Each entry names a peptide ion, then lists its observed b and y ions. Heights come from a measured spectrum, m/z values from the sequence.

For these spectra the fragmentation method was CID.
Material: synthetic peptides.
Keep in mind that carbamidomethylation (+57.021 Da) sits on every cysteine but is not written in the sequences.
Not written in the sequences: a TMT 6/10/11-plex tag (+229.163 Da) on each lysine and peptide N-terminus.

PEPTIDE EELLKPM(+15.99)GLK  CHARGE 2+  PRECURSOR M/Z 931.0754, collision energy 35
359.213	60	b1
376.276	150	y1
488.255	130	b2
489.360	50	y2
536.344	30	b5 2+
546.381	100	y3
574.367	20	y6 2+
584.871	20	b6 2+
601.339	150	b3
630.909	30	y7 2+
658.388	20	b7 2+
686.899	40	b8 2+
687.451	70	y8 2+
693.417	10	y4
714.424	260	b4
743.441	50	b9 2+
751.973	140	y9 2+
790.469	549	y5
1071.681	999	b5
1147.727	120	y6
1168.734	10	b6
1260.811	50	y7
1315.770	30	b7
1372.791	20	b8
1373.896	50	y8
1485.875	70	b9
1502.938	20	y9

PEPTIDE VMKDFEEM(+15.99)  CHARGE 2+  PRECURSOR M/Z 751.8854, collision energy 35
295.096	10	y2
329.239	80	b1
460.279	40	b2
466.786	999	b4 2+
540.320	100	b5 2+
571.207	60	y4
587.770	70	y7 2+
604.841	539	b6 2+
669.362	909	b7 2+
686.234	60	y5
817.537	30	b3
932.564	160	b4
1043.492	30	y6
1079.632	30	b5
1174.532	90	y7
1208.675	50	b6
1337.718	20	b7

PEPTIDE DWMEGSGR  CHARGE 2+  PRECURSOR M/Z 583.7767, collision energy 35
175.119	80	y1
188.601	10	y4 2+
232.140	20	y2
319.172	30	y3
345.197	669	b1
376.194	839	y4
505.237	90	y5
531.276	210	b2
636.277	230	y6
662.317	390	b3
791.360	999	b4
822.356	969	y7
848.381	180	b5
935.413	220	b6
992.435	220	b7